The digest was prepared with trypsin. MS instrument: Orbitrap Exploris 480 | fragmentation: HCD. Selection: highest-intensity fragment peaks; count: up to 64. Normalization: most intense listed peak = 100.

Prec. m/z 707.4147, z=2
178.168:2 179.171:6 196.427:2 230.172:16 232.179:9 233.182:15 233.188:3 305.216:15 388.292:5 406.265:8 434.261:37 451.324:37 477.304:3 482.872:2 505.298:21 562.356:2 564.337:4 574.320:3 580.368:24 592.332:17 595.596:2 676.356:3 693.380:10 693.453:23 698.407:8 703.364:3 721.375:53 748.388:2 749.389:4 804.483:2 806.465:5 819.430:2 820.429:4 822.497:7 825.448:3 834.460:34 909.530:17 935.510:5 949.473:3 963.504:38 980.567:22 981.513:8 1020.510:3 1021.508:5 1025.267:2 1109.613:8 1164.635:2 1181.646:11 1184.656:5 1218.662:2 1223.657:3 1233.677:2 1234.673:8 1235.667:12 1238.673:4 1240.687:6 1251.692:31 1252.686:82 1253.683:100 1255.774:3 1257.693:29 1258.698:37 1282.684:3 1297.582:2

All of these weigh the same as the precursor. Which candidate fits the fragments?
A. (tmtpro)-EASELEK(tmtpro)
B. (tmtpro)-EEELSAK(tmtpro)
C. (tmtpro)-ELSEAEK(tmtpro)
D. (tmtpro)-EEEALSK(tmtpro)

(tmtpro)-EASELEK(tmtpro), candidate A. Matched b and y ions stand at 12 for A, 4 for B, 6 for C and 4 for D.

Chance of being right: 99%
Identified fragments: 451.324 -> y1, 580.368 -> y2, 693.453 -> y3, 822.497 -> y4, 909.530 -> y5, 980.567 -> y6, 434.261 -> b1, 505.298 -> b2, 592.332 -> b3, 721.375 -> b4, 834.460 -> b5, 963.504 -> b6, 562.356 -> y2-H2O, 804.483 -> y4-H2O, 574.320 -> b3-H2O, 703.364 -> b4-H2O, 406.265 -> a1, 477.304 -> a2, 564.337 -> a3, 693.380 -> a4, 806.465 -> a5, 935.510 -> a6, 698.407 -> prec-H2O^2, 305.216 -> intact tag